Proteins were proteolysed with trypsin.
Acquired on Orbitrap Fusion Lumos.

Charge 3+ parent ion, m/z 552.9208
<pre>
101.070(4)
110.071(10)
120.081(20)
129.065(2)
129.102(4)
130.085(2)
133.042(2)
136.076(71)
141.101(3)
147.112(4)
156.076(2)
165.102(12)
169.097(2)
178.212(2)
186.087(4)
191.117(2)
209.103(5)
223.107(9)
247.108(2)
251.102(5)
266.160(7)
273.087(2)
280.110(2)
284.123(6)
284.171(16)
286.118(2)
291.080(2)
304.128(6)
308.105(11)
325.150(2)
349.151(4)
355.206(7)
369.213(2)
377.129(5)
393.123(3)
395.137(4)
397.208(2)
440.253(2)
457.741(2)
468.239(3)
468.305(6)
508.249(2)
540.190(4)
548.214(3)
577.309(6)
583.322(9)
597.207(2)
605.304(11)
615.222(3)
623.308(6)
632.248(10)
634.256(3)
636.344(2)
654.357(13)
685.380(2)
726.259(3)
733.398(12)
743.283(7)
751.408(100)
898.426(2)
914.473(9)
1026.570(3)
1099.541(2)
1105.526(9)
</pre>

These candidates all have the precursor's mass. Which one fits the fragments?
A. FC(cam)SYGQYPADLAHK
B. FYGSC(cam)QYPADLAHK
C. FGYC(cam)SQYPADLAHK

Candidate A. Matches among the b and y ions: 13 for A, 10 for B and 10 for C.

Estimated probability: 99%
What each peak is:
101.070	imm(Q)
110.071	imm(H)
120.081	imm(F)
129.102	y_1-H2O
130.085	y_1-NH3
133.042	imm(C(cam))
136.076	imm(Y)
141.101	internal PA-CO
147.112	y_1
169.097	internal PA
186.087	internal GQ
209.103	internal AH
223.107	internal SY-CO
251.102	internal SY
266.160	y_2-H2O
280.110	a_2
284.123	internal PAD
284.171	y_2
308.105	b_2
349.151	internal YGQ
355.206	y_3
377.129	b_3-H2O
395.137	b_3
397.208	internal PADL
457.741	y_8²⁺
540.190	b_4-H2O
583.322	y_5
597.207	b_5-H2O
605.304	internal PADLAH
615.222	b_5
623.308	y_11-NH3²⁺
636.344	y_6-H2O
654.357	y_6
726.259	b_6-NH3
733.398	y_7-H2O
743.283	b_6
751.408	y_7
914.473	y_8
1099.541	y_10